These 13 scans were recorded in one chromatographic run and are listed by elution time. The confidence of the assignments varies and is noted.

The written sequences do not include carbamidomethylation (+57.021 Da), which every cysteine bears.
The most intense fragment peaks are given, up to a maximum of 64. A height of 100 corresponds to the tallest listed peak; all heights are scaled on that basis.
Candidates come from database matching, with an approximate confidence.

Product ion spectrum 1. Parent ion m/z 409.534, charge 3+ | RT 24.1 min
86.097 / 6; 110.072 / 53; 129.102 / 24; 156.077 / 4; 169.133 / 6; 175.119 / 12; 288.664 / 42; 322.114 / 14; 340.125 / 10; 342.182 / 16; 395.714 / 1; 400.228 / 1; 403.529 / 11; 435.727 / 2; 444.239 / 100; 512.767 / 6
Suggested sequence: SDHPVDASSRR (0.99)
Monoisotopic mass: 1225.5800 Da
Intensity explained: 86%
Cleavages seen: 5 of 10
Source protein: CTP synthase (pyrG, Q88MG1)
Marked peaks:
m/z 175.119: y1
m/z 288.664: y5²⁺
m/z 395.714: y7²⁺
m/z 444.239: y8²⁺
m/z 512.767: y9²⁺
m/z 342.182: y9³⁺
m/z 340.125: b3
m/z 435.727: y8-NH3²⁺
m/z 322.114: b3-H2O
m/z 403.529: p-H2O³⁺
m/z 110.072: Imm-H

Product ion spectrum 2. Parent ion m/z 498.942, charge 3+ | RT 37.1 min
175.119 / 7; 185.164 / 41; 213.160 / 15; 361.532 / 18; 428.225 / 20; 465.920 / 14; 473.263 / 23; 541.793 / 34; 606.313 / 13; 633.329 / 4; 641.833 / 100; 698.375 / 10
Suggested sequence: VIAEHGVANATTRR (0.90)
Monoisotopic mass: 1493.8063 Da
Intensity explained: 92%
Cleavages seen: 6 of 13
Source protein: Transcriptional regulator, TetR family (PP_2806, Q88J43)
Marked peaks:
m/z 175.119: y1
m/z 473.263: y9²⁺
m/z 541.793: y10²⁺
m/z 606.313: y11²⁺
m/z 641.833: y12²⁺
m/z 428.225: y12³⁺
m/z 698.375: y13²⁺
m/z 465.920: y13³⁺
m/z 213.160: b2
m/z 185.164: a2

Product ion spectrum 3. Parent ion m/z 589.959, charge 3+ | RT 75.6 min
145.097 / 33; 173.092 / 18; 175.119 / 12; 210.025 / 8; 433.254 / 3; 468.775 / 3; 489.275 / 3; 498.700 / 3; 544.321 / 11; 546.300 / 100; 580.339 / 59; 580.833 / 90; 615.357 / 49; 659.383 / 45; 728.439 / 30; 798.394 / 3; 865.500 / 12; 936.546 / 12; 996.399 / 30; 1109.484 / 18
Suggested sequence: TAEQQHGDEIIGSVQR (0.90)
Monoisotopic mass: 1766.8547 Da
Intensity explained: 49%
Cleavages seen: 6 of 15
Source protein: Antidote protein (PP_1585, Q88MI6)
Marked peaks:
m/z 175.119: y1
m/z 489.275: y4
m/z 546.300: y5
m/z 659.383: y6
m/z 798.394: y14²⁺
m/z 173.092: b2
m/z 996.399: b9
m/z 498.700: b9²⁺
m/z 1109.484: b10
m/z 145.097: a2

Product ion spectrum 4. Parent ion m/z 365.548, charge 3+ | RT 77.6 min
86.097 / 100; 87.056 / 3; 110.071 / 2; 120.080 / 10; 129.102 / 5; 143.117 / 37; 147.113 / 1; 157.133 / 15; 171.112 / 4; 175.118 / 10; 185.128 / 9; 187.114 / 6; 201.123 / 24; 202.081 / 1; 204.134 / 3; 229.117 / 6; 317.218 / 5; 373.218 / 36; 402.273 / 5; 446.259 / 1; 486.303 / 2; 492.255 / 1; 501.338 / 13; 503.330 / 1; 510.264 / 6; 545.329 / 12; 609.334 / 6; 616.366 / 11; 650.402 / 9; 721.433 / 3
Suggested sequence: SAHTLVLPTR (0.90)
Monoisotopic mass: 1093.6244 Da
Intensity explained: 48%
Cleavages seen: 4 of 9
Source protein: Mannosyltransferase (PP_1780, Q88LZ6)
Marked peaks:
m/z 175.118: y1
m/z 373.218: y3
m/z 187.114: y3²⁺
m/z 486.303: y4
m/z 510.264: b5
m/z 609.334: b6
m/z 492.255: b5-H2O
m/z 86.097: Imm-L/I
m/z 110.071: Imm-H

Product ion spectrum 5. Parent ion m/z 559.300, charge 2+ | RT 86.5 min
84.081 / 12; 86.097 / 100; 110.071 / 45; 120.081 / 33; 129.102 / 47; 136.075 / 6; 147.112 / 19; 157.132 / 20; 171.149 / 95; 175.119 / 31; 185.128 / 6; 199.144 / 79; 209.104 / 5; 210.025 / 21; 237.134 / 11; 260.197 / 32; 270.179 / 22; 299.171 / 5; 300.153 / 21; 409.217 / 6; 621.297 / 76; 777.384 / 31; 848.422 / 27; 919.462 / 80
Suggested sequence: VVAAGVPDAYR (0.90)
Monoisotopic mass: 1116.5928 Da
Intensity explained: 55%
Cleavages seen: 6 of 10
Source protein: Alcohol dehydrogenase cytochrome c subunit (adhB, Q88GU4)
Marked peaks:
m/z 175.119: y1
m/z 409.217: y3
m/z 621.297: y5
m/z 777.384: y7
m/z 848.422: y8
m/z 919.462: y9
m/z 199.144: b2
m/z 270.179: b3
m/z 171.149: a2
m/z 299.171: internal-VAAG
m/z 136.075: Imm-Y

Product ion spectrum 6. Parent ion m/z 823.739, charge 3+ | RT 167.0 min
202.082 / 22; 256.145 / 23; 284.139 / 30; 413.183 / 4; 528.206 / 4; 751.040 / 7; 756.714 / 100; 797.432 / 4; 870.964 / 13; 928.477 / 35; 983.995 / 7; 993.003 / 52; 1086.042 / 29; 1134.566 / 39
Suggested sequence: SNPWEDFSGQFNKGDKITGTIK (0.90)
Monoisotopic mass: 2468.1972 Da
Intensity explained: 98%
Cleavages seen: 6 of 21
Source protein: 30S ribosomal protein S1 (rpsA, Q88M03)
Marked peaks:
m/z 797.432: y15²⁺
m/z 870.964: y16²⁺
m/z 928.477: y17²⁺
m/z 993.003: y18²⁺
m/z 1086.042: y19²⁺
m/z 1134.566: y20²⁺
m/z 756.714: y20³⁺
m/z 202.082: b2
m/z 983.995: y18-H2O²⁺
m/z 256.145: internal-PW-CO
m/z 284.139: internal-PW
m/z 413.183: internal-PWE
m/z 528.206: internal-PWED

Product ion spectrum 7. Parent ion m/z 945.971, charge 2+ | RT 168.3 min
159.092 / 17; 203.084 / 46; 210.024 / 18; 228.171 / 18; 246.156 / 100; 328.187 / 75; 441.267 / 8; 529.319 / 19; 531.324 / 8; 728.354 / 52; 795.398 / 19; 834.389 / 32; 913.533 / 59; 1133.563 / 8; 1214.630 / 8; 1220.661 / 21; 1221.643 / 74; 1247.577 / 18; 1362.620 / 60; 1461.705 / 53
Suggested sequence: AMVKVDNWLSESGLDAR (0.99)
Monoisotopic mass: 1889.9305 Da
Intensity explained: 55%
Cleavages seen: 8 of 16
Source protein: DNA polymerase I (polA, Q88RK6)
Marked peaks:
m/z 246.156: y2
m/z 834.389: y8
m/z 1133.563: y10
m/z 1247.577: y11
m/z 1362.620: y12
m/z 1461.705: y13
m/z 795.398: y14²⁺
m/z 203.084: b2
m/z 529.319: b5
m/z 228.171: internal-VK
m/z 159.092: Imm-W

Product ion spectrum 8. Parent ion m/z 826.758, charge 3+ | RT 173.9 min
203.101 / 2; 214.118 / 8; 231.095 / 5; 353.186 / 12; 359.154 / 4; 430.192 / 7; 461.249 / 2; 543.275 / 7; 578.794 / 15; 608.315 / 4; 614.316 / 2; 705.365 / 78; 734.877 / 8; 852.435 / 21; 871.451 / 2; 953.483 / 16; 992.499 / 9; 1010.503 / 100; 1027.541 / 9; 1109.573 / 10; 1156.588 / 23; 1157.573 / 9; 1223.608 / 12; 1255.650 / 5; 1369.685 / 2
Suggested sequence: TEQALKAEGVEVNVGTFPFAASGR (0.99)
Monoisotopic mass: 2477.2551 Da
Intensity explained: 97%
Cleavages seen: 15 of 23
Marked peaks:
m/z 461.249: y5
m/z 608.315: y6
m/z 705.365: y7
m/z 353.186: y7²⁺
m/z 852.435: y8
m/z 953.483: y9
m/z 1010.503: y10
m/z 1109.573: y11
m/z 1223.608: y12
m/z 231.095: b2
m/z 359.154: b3
m/z 430.192: b4
m/z 543.275: b5
m/z 871.451: b8
m/z 1027.541: b10
m/z 1156.588: b11
m/z 578.794: b11²⁺
m/z 1255.650: b12
m/z 1369.685: b13
m/z 734.877: b14²⁺
m/z 992.499: y10-H2O
m/z 203.101: a2
m/z 214.118: internal-VN

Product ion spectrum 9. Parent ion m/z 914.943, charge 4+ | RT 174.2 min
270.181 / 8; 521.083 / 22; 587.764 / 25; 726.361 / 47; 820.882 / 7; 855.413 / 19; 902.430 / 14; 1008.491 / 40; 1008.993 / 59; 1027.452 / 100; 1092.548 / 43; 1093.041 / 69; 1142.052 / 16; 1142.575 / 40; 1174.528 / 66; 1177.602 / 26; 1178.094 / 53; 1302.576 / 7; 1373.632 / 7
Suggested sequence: VLAAM(ox)FADDRHFAHHPALPAVAQFGDEGAANHTR (0.55)
Marked peaks:
m/z 726.361: y7
m/z 855.413: y8
m/z 1027.452: y10
m/z 1174.528: y11
m/z 587.764: y11²⁺
m/z 1302.576: y12
m/z 1373.632: y13
m/z 820.882: y16²⁺
m/z 1008.993: b18²⁺
m/z 1093.041: b20²⁺
m/z 1142.575: b21²⁺
m/z 1178.094: b22²⁺

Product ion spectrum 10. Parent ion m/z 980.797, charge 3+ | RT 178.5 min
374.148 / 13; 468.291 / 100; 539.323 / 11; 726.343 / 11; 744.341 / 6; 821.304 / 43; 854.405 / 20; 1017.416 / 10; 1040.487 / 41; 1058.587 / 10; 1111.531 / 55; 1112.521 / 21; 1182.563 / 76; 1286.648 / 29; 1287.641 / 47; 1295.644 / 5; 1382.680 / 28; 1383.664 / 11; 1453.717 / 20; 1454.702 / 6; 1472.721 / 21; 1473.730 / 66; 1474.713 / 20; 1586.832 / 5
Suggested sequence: TYHGCAMPVQTQLASIAAWQDEAHVR (0.90)
Monoisotopic mass: 2939.3807 Da
Intensity explained: 47%
Cleavages seen: 10 of 25
Source protein: N-succinyl-L,L-diaminopimelate aminotransferase alternative (dapC, Q88MI3)
Marked peaks:
m/z 726.343: y6
m/z 854.405: y7
m/z 1040.487: y8
m/z 1111.531: y9
m/z 1182.563: y10
m/z 1295.644: y11
m/z 1382.680: y12
m/z 1453.717: y13
m/z 821.304: b7
m/z 1017.416: b9
m/z 744.341: b13²⁺

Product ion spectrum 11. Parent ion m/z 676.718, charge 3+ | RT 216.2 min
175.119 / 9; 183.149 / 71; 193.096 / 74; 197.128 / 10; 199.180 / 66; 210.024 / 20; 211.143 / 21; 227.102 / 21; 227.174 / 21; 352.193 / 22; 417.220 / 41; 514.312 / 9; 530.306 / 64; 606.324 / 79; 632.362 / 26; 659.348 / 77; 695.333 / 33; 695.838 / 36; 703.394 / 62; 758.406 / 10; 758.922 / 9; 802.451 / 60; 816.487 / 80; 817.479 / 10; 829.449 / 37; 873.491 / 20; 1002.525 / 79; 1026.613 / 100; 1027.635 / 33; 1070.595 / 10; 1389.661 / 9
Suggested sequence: KVSGSFPVAEPLLALDSLGK (0.90)
Monoisotopic mass: 2027.1303 Da
Intensity explained: 55%
Cleavages seen: 8 of 19
Source protein: Transmembrane sensor (PP_4607, Q88E61)
Marked peaks:
m/z 632.362: y6
m/z 703.394: y7
m/z 816.487: y8
m/z 1026.613: y10
m/z 606.324: b6
m/z 352.193: b7²⁺
m/z 802.451: b8
m/z 873.491: b9
m/z 1002.525: b10
m/z 211.143: b2-NH3
m/z 197.128: internal-PV
m/z 199.180: internal-LL-CO
m/z 227.102: internal-EP
m/z 227.174: internal-LL

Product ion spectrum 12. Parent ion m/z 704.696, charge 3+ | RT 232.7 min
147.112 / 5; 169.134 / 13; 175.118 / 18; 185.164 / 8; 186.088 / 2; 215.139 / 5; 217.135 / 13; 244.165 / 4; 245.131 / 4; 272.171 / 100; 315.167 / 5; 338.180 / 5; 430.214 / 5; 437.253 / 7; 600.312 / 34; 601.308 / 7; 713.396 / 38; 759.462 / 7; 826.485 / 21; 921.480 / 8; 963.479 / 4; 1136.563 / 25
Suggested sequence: LMGQIGEDLNNTLLYVYR (0.90)
Monoisotopic mass: 2111.0721 Da
Intensity explained: 45%
Cleavages seen: 8 of 17
Source protein: DUF2059 domain-containing protein (PP_5160, Q88CM0)
Marked peaks:
m/z 175.118: y1
m/z 338.180: y2
m/z 437.253: y3
m/z 713.396: y5
m/z 826.485: y6
m/z 245.131: b2
m/z 430.214: b4
m/z 600.312: b6
m/z 217.135: a2
m/z 186.088: internal-GQ
m/z 215.139: internal-TL

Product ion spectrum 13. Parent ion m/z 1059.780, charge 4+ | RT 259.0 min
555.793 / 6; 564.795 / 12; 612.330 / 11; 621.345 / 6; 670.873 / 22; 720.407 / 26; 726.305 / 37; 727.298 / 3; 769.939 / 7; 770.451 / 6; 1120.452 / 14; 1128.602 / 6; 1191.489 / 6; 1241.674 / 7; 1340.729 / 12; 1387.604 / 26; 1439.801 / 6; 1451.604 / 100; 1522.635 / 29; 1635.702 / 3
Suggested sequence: KLEETGALANTIVVVASASESAALQFLAPYAGCTM(ox)GEFFR (0.90)
Monoisotopic mass: 4235.0919 Da
Intensity explained: 97%
Cleavages seen: 10 of 39
Source protein: ATP synthase subunit alpha (atpA, Q88BX2)
Marked peaks:
m/z 1120.452: y9
m/z 1191.489: y10
m/z 1451.604: y12
m/z 726.305: y12²⁺
m/z 1522.635: y13
m/z 1635.702: y14
m/z 1128.602: b11
m/z 564.795: b11²⁺
m/z 1241.674: b12
m/z 621.345: b12²⁺
m/z 1340.729: b13
m/z 670.873: b13²⁺
m/z 1439.801: b14
m/z 720.407: b14²⁺
m/z 769.939: b15²⁺
m/z 1387.604: y12-CH4SO
m/z 555.793: b11-H2O²⁺
m/z 612.330: b12-H2O²⁺

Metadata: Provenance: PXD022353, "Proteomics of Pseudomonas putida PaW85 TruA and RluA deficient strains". The origin of the sample is Pseudomonas putida KT2440. Experimental condition: strain: PaW85 (KT2440 isogenic); material: whole cells; genotype: truA deletion; medium: M9 glucose + casamino acids; time: mid-log phase. Digestion was done with trypsin. The peptides were measured on LTQ Orbitrap XL.